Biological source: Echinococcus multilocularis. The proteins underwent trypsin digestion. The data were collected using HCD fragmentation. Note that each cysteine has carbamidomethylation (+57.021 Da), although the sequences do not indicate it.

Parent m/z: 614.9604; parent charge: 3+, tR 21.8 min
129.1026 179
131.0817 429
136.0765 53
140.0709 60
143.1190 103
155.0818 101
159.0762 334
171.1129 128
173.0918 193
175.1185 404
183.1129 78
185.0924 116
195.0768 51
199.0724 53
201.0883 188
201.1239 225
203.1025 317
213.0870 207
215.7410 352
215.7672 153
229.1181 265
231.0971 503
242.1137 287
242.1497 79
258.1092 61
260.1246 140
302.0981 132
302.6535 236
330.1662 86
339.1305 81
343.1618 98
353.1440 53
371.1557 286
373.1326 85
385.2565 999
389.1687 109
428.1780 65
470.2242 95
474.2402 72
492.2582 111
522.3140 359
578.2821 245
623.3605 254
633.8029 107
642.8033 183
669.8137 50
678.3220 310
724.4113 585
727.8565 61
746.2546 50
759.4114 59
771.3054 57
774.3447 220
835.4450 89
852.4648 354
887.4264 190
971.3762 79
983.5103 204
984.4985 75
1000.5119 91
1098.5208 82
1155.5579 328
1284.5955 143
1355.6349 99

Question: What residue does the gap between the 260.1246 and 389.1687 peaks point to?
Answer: The observed gap, 129.0441, agrees with the residue mass of glutamate (E), 129.0426.

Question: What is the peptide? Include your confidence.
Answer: SATEVAEGDMQTTHPIR [99%]

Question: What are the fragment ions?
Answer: [(175.1185, "y1"), (385.2565, "y3"), (522.3140, "y4"), (623.3605, "y5"), (724.4113, "y6"), (852.4648, "y7"), (983.5103, "y8"), (492.2582, "y8(2+)"), (1155.5579, "y10"), (578.2821, "y10(2+)"), (1284.5955, "y11"), (642.8033, "y11(2+)"), (1355.6349, "y12"), (678.3220, "y12(2+)"), (727.8565, "y13(2+)"), (159.0762, "b2"), (260.1246, "b3"), (389.1687, "b4"), (835.4450, "y7-NH3"), (633.8029, "y11-H2O(2+)"), (669.8137, "y12-NH3(2+)"), (242.1137, "b3-H2O"), (371.1557, "b4-H2O"), (470.2242, "b5-H2O"), (131.0817, "a2"), (143.1190, "internal VA-CO"), (155.0818, "internal AT-H2O"), (171.1129, "internal VA"), (173.0918, "internal AT"), (185.0924, "internal TT-H2O"), (201.0883, "internal AE"), (201.1239, "internal EV-CO"), (203.1025, "internal TT"), (213.0870, "internal TE-H2O"), (229.1181, "internal EV"), (231.0971, "internal TE"), (258.1092, "internal AEG"), (302.0981, "internal EGD"), (330.1662, "internal TEV"), (373.1326, "internal AEGD")]

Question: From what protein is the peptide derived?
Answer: 14-3-3 protein (EmuJ_001192500, A0A068Y0R4), residues 154 to 170.

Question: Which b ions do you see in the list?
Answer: b2, b3 and b4.

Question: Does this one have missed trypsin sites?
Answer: Zero.